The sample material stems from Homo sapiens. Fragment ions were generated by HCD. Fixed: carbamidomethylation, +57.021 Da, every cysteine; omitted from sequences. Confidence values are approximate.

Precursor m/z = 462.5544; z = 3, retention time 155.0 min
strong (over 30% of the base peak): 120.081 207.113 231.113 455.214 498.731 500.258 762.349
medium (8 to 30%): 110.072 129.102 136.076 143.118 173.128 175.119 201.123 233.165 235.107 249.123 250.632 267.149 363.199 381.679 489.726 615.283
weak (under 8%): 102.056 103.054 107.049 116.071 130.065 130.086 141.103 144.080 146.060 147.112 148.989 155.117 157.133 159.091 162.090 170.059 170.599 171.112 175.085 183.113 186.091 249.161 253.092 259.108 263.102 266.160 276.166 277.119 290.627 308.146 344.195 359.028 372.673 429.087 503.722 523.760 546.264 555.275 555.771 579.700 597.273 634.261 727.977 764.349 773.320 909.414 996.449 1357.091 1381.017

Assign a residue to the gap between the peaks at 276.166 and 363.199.
A gap of 87.033 fits serine (S), residue mass 87.032.

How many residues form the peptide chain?
Its length is 11 residues.

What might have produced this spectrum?
EFLSFFDHSTR
Estimated confidence: firm

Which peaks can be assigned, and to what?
{"120.08": "Imm-F", "207.11": "internal SF-28", "498.73": "y8^2+", "500.26": "y4", "762.35": "y6", "455.21": "y7^2+", "381.68": "y6^2+", "615.28": "y5", "249.12": "a2", "250.63": "y4^2+", "235.11": "internal SF", "173.13": "internal LS-28", "363.20": "y3", "175.12": "y1", "110.07": "Imm-H", "489.73": "y8-18^2+", "201.12": "internal LS", "308.15": "y5^2+", "372.67": "y6-18^2+", "259.11": "b2-18", "555.77": "y9^2+ isotope", "276.17": "y2", "909.41": "y7", "555.28": "y9^2+", "102.06": "a1", "996.45": "y8", "253.09": "internal DH", "183.11": "internal LS-18", "277.12": "b2", "546.26": "y9-18^2+", "263.10": "internal FD", "597.27": "y5-18"}